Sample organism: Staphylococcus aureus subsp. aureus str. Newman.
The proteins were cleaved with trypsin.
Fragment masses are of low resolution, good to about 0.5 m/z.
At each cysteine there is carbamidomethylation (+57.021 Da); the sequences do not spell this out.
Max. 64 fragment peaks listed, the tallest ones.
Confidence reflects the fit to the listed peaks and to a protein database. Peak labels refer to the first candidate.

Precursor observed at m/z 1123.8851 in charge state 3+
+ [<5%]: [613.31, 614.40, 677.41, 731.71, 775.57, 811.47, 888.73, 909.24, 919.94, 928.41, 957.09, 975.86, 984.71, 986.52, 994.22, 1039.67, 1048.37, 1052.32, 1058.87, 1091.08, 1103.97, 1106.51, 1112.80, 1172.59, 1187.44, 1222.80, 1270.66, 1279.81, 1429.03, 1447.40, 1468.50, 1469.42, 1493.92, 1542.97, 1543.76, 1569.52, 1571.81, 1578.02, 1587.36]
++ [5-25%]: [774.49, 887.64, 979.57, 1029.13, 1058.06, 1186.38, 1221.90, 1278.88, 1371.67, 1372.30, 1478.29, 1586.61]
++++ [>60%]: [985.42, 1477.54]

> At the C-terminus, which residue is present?
It is arginine (R).

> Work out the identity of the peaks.
- y7, 774.49
- y7 M+1, 775.57
- y8, 887.64
- y8 M+1, 888.73
- y25-H2O^3 or y25-NH3^3, 979.57
- y25^3, 985.42
- y26^3, 1029.13
- y18^2, 1048.37
- y27^3, 1058.06
- y28^3, 1091.08
- y19^2, 1112.80
- y20^2, 1186.38
- y21^2, 1221.90
- y22^2, 1278.88
- y23^2, 1371.67
- y24^2, 1429.03
- y25^2, 1477.54
- y26^2, 1542.97
- y27^2, 1586.61

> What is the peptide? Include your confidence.
VVSMPNWNAFEQQSEEYKESVIPSSVTKR (prob. 99%)

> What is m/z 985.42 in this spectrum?
Identity of m/z 985.42: y25^3 - the last 25 residues (PNWNAFEQQSEEYKESVIPSSVTKR), charge 3+.

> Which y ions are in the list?
y7, y8, y18, y19, y20, y21, y22, y23, y24, y25, y26, y27 and y28.

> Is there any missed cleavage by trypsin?
Cleavage did not occur after K18 and K28; the total is 2.